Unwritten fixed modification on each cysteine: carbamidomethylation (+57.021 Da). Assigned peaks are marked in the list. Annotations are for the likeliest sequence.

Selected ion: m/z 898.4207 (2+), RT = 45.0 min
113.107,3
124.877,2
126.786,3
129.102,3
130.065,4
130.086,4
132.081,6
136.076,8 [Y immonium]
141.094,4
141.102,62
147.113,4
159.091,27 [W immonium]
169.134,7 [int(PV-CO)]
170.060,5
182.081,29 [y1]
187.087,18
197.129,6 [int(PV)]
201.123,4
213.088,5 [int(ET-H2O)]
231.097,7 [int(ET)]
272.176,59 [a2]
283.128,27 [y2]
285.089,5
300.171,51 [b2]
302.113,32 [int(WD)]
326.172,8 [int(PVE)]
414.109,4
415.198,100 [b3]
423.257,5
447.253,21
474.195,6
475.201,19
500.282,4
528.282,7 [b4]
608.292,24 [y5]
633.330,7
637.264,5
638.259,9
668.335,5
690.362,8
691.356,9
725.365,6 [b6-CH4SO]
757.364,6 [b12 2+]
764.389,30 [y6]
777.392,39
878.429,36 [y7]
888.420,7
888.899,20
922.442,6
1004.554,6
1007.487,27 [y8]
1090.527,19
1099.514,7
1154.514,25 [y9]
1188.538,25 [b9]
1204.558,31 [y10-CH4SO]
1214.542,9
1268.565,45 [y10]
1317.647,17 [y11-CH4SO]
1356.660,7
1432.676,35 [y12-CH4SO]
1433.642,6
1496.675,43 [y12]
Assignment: IWDLNM(+15.99)ENRPVETY - 99%
Modified residues: oxidation on M6
Chemical formula: C79H118N20O26S
Calculated mass: 1794.8247 Da
Precursor mass error: +1.2 ppm
Share of listed intensity explained: 67%
From protein: Serine/threonine-protein phosphatase 2A 55 kDa regulatory subunit B alpha isoform (PPP2R2A, P63151)
Location: 310-323
Neutral mass: 1794.827 Da

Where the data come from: The material is from Homo sapiens. Fragmented using HCD.